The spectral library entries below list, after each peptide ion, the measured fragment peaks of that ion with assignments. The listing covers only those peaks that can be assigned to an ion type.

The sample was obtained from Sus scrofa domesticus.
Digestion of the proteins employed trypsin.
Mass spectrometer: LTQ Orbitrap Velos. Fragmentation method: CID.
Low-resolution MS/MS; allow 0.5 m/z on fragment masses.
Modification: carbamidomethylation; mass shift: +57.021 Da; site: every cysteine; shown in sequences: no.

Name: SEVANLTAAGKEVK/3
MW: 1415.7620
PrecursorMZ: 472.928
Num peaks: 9
217.1 17 b2
246.3 3 y2
316.3 4 b3
357.4 3 y3-H2O
429.5 2 b9++
551.5 28 y11++
560.4 2 y5
601.0 100 y12++
665.6 3 y13++
Assignment confidence: 99%

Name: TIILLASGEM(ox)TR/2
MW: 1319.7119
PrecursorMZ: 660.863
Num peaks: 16
413.4 10 a4
423.1 11 y3
535.3 12 y4-NH3
536.4 27 b5-H2O
554.4 19 b5
592.3 16 y5-NH3
609.3 76 y5
610.4 10 y5 13C
625.4 12 b6
679.4 8 y6-NH3
696.4 64 y6
751.6 12 b8-H2O
767.4 100 y7
768.4 31 y7 13C
880.7 23 b9-H2O or y8
1146.6 9 b11
Assignment confidence: 99%

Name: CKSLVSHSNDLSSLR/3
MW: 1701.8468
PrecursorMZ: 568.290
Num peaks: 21
271.2 44 b2-H2O or y2-NH3
272.2 45 b2-NH3
289.3 15 b2
358.3 24 b3-H2O or y3-NH3
376.3 27 b3
450.3 23 b8++
462.3 49 y4
514.9 63 y9++
575.5 49 y5
576.4 17 y5 13C
607.8 48 y11++
665.1 28 b12++
675.5 22 b6
690.3 50 y6
691.1 23 y6 13C
707.8 100 y13++
772.1 20 y14++
804.6 67 y7
805.5 19 y7 13C
891.6 57 y8
892.5 37 y8 13C
Assignment confidence: 99%